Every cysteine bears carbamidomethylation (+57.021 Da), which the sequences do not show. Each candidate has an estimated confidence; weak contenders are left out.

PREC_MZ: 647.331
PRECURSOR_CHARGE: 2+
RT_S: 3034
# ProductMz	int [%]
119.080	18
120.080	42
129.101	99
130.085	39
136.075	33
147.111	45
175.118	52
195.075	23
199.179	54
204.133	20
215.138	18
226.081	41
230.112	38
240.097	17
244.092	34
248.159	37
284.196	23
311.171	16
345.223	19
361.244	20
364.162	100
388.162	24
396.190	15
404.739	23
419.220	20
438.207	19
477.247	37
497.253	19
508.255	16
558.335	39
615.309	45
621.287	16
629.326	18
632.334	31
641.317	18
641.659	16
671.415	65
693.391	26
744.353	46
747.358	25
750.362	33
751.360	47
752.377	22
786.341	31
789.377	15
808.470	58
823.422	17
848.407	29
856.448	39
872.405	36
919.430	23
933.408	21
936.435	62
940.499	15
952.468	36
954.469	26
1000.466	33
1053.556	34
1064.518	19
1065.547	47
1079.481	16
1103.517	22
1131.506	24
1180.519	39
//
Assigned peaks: 147.111 [y1+ +K] | 248.159 [y2+ +T] | 361.244 [y3+ +L] | 693.391 [y7+] | 856.448 [y8+ +Y] | 497.253 [y9++ +H] | 230.112 [b2+ +TQ] | 438.207 [b4+ +AH] | 786.341 [b8+] | 933.408 [b9+ +F] | 129.101 [y1-H2O+] | 130.085 [y1-NH3+] | 120.080 [F immonium] | 136.075 [Y immonium]
Match: TQAHYGGAFLTK
How sure: almost certain, 99%
Modifications: none; Elemental formula: C59H88N16O17; Matched intensity: 25%; Bonds covered: 8 of 11; Source protein: Retinol dehydrogenase 5 (RDH5, Q92781); Species: Homo sapiens; Neutral mass: 1292.647 Da; Specificity: one end was not made by the enzyme

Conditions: Sample: Homo sapiens. Sample conditions: material: retinal pigment epithelium, organelle-enriched fraction; clinical group: early AMD (Minnesota Grading System stage 2). Peptides were produced with trypsin as the protease. The instrument in this experiment was Orbitrap Fusion Lumos.